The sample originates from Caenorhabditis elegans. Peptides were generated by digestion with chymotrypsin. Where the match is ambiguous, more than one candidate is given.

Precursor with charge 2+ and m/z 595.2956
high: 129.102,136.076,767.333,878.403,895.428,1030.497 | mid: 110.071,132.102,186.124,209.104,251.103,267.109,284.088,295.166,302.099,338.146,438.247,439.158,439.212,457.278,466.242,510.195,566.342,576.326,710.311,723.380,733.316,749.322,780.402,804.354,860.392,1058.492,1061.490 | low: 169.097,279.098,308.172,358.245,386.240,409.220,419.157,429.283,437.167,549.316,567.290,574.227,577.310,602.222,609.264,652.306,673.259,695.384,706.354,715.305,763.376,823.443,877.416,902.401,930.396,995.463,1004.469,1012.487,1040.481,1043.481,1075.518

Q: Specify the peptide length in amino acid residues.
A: Length: 11 residues.

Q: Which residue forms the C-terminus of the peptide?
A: Leucine or isoleucine (L/I).

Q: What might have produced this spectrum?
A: KGTVAHEGDYL (0.99)

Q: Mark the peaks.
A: y1 +L = 132.102 | y2 +Y = 295.166 | y6 = 733.316 | y7 +A = 804.354 | y9 +TV = 1004.469 | y10 +G = 1061.490 | b2 +KG = 186.124 | b4 +TV = 386.240 | b5 +A = 457.278 | b7 +HE = 723.380 | b8 +G = 780.402 | b9 +D = 895.428 | b10 +Y = 1058.492 | y6-H2O = 715.305 | y10-H2O = 1043.481 | b2-NH3 = 169.097 | b6-H2O = 576.326 | b6-NH3 = 577.310 | b7-NH3 = 706.354 | b8-NH3 = 763.376 | b9-H2O = 877.416 | b9-NH3 = 878.403 | b9-H2O 2+ = 439.212 | b10-H2O = 1040.481 | a4 = 358.245 | a5 = 429.283 | a7 = 695.384 | a10 = 1030.497 | int AH = 209.104 | int DY-CO = 251.103 | int HE = 267.109 | int DY = 279.098 | int EGD-H2O = 284.088 | int EGD = 302.099 | int VAH = 308.172 | int AHE = 338.146 | int TVAH = 409.220 | int HEGD = 439.158 | H immonium = 110.071 | Y immonium = 136.076

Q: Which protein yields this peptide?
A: Glyceraldehyde-3-phosphate dehydrogenase 2 (gpd-2, P17329), residues 57 to 67; it is shared, with other genes numbering 1.

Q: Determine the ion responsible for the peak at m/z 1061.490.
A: Ion y10 is the peak at m/z 1061.490: the last 10 residues (GTVAHEGDYL), charge 1+.

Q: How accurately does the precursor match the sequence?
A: theoretical_mz=595.2960; error=-0.7 ppm.

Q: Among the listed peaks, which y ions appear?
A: y1, y2, y6, y7, y9 and y10.